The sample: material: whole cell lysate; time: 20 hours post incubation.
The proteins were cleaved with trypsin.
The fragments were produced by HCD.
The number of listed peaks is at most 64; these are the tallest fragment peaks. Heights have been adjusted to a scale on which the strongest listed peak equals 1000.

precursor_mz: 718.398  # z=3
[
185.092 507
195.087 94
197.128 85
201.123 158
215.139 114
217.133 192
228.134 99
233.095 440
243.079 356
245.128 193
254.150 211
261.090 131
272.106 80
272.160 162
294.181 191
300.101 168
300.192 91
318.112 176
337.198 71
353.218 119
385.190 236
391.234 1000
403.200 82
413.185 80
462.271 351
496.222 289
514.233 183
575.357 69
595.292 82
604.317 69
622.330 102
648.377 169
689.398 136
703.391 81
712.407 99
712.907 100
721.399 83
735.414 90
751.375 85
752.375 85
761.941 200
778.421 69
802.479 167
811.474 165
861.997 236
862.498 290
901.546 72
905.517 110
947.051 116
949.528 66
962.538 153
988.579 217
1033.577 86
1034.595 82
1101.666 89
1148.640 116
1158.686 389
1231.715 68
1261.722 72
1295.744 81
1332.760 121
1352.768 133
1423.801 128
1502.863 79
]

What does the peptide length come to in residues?
It contains 21 residues.

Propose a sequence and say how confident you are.
EMGLTVVAGHGLSVLNIAPFK
ID confidence: very high, 99%

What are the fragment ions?
internal GH 195.087, internal LT-H2O 197.128, internal TV 201.123, internal LT 215.139, internal PF-CO 217.133, internal LN 228.134, a2 233.095, b2-H2O 243.079, internal PF 245.128, internal GLT-H2O 254.150, b2 261.090, internal GLT 272.160, y2 294.181, b3-H2O 300.101, internal TVV 300.192, b3 318.112, y3 391.234, internal MGLT 403.200, b4-H2O 413.185, y4 462.271, b5-H2O 514.233, y5 575.357, y12²⁺ 648.377, y6 689.398, y14²⁺ 712.407, y14²⁺+i 712.907, y15²⁺ 761.941, y7 802.479, y16²⁺ 811.474, y17²⁺ 861.997, y17²⁺+i 862.498, y8 901.546, y19²⁺ 947.051, y9 988.579, y10 1101.666, y11 1158.686, y12 1295.744, y13 1352.768, y14 1423.801

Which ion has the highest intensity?
The annotation at m/z 391.234 is y3, which stands for the last 3 residues (PFK), charge 1+.

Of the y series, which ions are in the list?
y2, y3, y4, y5, y6, y7, y8, y9, y10, y11, y12, y13, y14, y15, y16, y17 and y19.

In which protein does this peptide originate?
Pyridoxine 5'-phosphate synthase (pdxJ, Q8KFJ5), residues 181 to 201.